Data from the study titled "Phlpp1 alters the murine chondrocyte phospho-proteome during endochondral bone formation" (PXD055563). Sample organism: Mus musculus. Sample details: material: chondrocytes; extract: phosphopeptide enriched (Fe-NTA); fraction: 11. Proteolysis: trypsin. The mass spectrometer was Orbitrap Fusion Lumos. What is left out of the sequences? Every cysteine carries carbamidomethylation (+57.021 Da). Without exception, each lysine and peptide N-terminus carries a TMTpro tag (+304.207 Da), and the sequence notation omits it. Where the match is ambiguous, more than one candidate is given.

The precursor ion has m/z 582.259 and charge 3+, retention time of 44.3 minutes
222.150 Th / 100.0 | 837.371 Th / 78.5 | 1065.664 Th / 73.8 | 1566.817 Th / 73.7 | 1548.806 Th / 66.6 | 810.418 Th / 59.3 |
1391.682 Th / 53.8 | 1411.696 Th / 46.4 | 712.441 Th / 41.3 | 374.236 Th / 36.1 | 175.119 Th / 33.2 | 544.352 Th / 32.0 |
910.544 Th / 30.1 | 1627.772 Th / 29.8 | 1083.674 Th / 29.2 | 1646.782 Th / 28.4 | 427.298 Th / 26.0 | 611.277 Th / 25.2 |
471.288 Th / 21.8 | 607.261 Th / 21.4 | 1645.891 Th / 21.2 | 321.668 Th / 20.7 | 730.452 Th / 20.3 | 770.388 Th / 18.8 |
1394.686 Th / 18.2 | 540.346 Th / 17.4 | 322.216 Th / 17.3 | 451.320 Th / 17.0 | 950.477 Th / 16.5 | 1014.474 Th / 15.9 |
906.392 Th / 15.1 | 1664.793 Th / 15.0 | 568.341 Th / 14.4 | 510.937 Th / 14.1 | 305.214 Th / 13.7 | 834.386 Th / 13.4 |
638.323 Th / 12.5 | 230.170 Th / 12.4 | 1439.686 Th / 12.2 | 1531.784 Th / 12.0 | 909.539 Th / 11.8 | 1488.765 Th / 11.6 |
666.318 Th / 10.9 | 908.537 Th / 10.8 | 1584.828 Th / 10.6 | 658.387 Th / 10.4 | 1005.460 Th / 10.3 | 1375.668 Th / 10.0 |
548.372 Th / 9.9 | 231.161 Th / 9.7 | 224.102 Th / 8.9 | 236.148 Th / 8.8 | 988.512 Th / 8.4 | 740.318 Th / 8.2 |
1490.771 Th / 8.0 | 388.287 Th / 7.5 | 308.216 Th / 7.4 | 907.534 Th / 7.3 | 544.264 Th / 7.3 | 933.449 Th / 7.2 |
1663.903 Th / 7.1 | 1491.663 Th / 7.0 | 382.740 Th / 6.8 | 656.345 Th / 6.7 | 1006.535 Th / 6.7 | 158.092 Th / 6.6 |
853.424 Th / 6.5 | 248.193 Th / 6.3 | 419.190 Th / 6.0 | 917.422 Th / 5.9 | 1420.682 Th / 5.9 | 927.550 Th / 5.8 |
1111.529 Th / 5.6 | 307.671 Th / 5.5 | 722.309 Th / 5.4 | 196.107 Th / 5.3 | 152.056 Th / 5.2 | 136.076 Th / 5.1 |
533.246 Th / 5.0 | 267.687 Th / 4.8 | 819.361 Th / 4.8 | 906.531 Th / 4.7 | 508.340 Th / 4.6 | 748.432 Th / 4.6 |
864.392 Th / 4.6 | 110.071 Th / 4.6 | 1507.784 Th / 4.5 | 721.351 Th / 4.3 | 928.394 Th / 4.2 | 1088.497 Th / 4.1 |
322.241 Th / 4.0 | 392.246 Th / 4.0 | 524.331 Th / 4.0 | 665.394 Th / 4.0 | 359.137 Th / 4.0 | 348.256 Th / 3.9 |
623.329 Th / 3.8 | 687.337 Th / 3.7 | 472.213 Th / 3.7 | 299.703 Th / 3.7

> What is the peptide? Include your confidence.
RT[+79.9663]VS[+79.9663]PEGYSER, 99%

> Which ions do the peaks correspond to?
175.119 -> y1 +R | 611.277 -> y5 | 740.318 -> y6 +E | 837.371 -> y7 +P | 419.190 -> y7(2+) | 231.161 -> b1(2+) +R | 321.668 -> b2(2+) +T[+79.9663] | 158.092 -> y1-17 | 722.309 -> y6-18 | 819.361 -> y7-18 | 906.392 -> y8-98 | 544.352 -> b2-98 | 322.216 -> b3-98(2+) | 810.418 -> b4-98 | 136.076 -> imm. Y | 305.214 -> tag ion

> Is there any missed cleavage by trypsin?
The count is 1, after R1.

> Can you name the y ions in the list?
y1, y5, y6 and y7.